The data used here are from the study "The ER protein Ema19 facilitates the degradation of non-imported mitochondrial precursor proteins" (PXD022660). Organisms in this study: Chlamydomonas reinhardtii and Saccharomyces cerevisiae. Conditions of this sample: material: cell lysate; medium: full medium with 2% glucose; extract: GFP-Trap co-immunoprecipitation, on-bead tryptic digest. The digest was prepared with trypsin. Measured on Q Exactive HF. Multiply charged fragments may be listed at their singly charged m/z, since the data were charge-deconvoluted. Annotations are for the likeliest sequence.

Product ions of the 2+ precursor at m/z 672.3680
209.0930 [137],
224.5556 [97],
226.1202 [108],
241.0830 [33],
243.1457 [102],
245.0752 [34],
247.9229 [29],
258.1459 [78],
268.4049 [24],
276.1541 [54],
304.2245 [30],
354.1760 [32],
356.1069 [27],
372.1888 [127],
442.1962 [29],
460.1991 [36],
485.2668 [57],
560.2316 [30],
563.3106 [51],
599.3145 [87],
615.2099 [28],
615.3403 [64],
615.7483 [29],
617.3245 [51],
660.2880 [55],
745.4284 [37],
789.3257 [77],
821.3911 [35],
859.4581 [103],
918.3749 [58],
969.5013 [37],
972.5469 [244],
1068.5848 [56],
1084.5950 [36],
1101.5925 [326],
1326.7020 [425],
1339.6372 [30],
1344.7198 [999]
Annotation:
* 1101.5925 = y9
* 972.5469 = y8
* 372.1888 = b3
* 226.1202 = b2-17
* 859.4581 = y7
* 243.1457 = b2
* 599.3145 = b5
* 258.1459 = y2-18
* 615.3403 = y10^2+
* 485.2668 = b4
* 1068.5848 = b9
* 276.1541 = y2
* 617.3245 = y5
* 969.5013 = b8
* 745.4284 = y6
* 354.1760 = b3-18
Top candidate: NKELNKQNVEK (confident, 99%)
Molecular formula: C56H98N18O20 | Calculated monoisotopic mass: 1342.7205 Da | Explained intensity: 40% | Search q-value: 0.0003 | Protein: Eukaryotic translation initiation factor 5B (FUN12, P39730) | Protein positions: 124-134 | Organism: Saccharomyces cerevisiae | Neutral mass: 1342.721 Da